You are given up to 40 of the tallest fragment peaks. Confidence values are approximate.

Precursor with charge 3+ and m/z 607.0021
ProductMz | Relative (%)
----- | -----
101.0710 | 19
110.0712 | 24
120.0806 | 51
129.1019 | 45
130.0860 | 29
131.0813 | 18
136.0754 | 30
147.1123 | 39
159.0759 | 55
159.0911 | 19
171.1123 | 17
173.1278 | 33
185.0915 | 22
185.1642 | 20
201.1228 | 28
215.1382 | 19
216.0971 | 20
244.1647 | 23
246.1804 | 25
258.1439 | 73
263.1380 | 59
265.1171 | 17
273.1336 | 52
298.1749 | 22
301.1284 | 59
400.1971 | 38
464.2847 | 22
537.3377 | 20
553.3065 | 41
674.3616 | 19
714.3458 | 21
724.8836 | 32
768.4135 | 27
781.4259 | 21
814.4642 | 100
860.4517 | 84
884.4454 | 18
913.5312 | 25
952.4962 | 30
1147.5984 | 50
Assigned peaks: 147.1123 [y1], 246.1804 [y2], 860.4517 [y7], 1147.5984 [y10], 674.3616 [y12(2+)], 724.8836 [y13(2+)], 781.4259 [y14(2+)], 159.0759 [b2], 258.1439 [b3], 129.1019 [y1-H2O], 130.0860 [y1-NH3], 131.0813 [a2], 298.1749 [SLP internal], 714.3458 [PMKEEV internal]
Putative peptide: TGVLTTVSSLPMKEEVK
Chance of being right: 0.99
Formula: C79H139N19O27S
Monoisotopic mass: 1817.9809 Da
Share of listed intensity explained: 39%
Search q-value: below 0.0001
Source protein: Plasma membrane calcium-transporting ATPase 3-like (LOC116307619, A0A6P8J2D2)
Location: 395-411
Neutral mass: 1817.984 Da

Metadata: The specimen is from Actinia fragacea. Experimental condition: material: nematocysts; extract: SDT buffer protein extract, trypsin digest. Proteolysis: trypsin. The measurements were made on Q Exactive HF.